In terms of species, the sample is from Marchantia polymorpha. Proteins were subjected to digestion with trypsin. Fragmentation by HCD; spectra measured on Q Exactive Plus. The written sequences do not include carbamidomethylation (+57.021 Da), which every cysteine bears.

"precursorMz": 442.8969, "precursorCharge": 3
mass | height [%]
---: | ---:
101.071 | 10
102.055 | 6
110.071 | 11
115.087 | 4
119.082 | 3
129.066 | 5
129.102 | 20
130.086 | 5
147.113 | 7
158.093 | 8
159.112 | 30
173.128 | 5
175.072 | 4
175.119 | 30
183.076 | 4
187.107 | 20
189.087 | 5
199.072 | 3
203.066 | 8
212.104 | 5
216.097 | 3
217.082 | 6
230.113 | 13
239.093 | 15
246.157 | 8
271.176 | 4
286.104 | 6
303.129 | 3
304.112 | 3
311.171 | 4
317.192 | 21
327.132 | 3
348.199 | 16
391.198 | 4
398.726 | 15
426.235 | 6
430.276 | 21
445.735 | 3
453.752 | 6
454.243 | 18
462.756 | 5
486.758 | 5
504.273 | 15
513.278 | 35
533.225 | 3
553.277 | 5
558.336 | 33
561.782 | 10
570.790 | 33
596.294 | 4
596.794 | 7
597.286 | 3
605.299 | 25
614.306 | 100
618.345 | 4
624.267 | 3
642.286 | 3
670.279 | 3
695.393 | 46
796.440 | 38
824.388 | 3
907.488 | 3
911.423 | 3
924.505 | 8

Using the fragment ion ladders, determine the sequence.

The precursor ion (m/z 442.8969, charge 3+) has a neutral mass of 1325.669 Da.

y series, reading in from the C-terminus, initial value water plus a proton (19.018):
y1 175.119: +156.101 = R
y2 246.157: +71.038 = A
y3 317.192: +71.035 = A
y4 430.276: +113.084 = L/I
y5 558.336: +128.060 = Q
y6 695.393: +137.057 = H
y7 796.440: +101.047 = T
y8 924.505: +128.065 = Q
From the last y ion to the intact peptide (MH+): 402.17 = a stretch that the mass alone does not identify

Together the steps give <402.17>QTHQLAAR, with each open stretch written as its mass. L is written for L/I.

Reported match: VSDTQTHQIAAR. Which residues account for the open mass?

402.17: VSDT, 402.175 by calculation
Calculated mass 1325.669 Da; observed 1325.669 Da.

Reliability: almost certain, 99%
Peak annotations: 614.31 (y11²⁺); 695.39 (y6); 796.44 (y7); 513.28 (y9²⁺); 570.79 (y10²⁺); 558.34 (y5); 159.11 (a2); 175.12 (y1); 605.30 (y11-H2O²⁺); 430.28 (y4); 317.19 (y3); 187.11 (b2); 454.24 (y8-NH3²⁺); 348.20 (y6²⁺); 504.27 (y9-H2O²⁺); 398.73 (y7²⁺); 230.11 (int TQ); 110.07 (immonium H); 561.78 (y10-H2O²⁺); 101.07 (immonium Q); 203.07 (int SD); 158.09 (y1-NH3); 246.16 (y2); 924.51 (y8); 217.08 (int DT); 286.10 (int SDT-H2O); 453.75 (y8-H2O²⁺); 189.09 (int DT-CO); 212.10 (int TQ-H2O); 462.76 (y8²⁺); 175.07 (int SD-CO); 304.11 (int SDT); 199.07 (int DT-H2O)